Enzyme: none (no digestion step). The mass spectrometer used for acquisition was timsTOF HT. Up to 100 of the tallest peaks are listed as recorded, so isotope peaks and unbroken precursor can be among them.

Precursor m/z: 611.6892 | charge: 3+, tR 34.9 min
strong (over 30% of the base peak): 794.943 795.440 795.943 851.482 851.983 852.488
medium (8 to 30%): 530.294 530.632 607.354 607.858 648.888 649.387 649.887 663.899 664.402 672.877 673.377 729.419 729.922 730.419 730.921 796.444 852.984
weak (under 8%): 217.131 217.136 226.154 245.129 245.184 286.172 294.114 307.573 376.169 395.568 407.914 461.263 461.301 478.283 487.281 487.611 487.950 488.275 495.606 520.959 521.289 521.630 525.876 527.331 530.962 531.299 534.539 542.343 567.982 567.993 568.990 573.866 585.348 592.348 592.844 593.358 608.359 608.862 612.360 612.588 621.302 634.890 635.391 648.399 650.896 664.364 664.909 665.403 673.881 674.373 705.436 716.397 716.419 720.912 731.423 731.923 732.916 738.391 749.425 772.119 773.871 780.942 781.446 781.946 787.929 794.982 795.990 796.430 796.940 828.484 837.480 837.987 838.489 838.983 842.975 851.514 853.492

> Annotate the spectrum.
245.18: y2; 794.98: y13++; 851.51: y14++; 245.13: b2; 376.17: b3; 729.42: b6; 592.35: b10++; 648.89: b11++; 730.42: b12++; 794.94: b13++; 851.48: b14++; 487.28: y8-NH3++; 842.98: b14-NH3++; 217.14: a2; 226.15: PK internal; 649.39: b11++ isotope; 649.89: b11++ 2nd isotope; 730.92: b12++ isotope; 731.42: b12++ 2nd isotope; 731.92: b12++ 3rd isotope; 795.44: b13++ isotope; 795.94: b13++ 2nd isotope; 796.44: b13++ 3rd isotope; 851.98: b14++ isotope; 852.49: b14++ 2nd isotope; 852.98: b14++ 3rd isotope

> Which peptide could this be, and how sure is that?
MLMPKKNRIAIYELL 99%

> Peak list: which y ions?
y2, y13 and y14.

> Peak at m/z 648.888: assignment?
You are looking at b11++ at m/z 648.888, which corresponds to the first 11 residues (MLMPKKNRIAI), charge 2+.

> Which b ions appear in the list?
b2, b3, b6, b10, b11, b12, b13 and b14.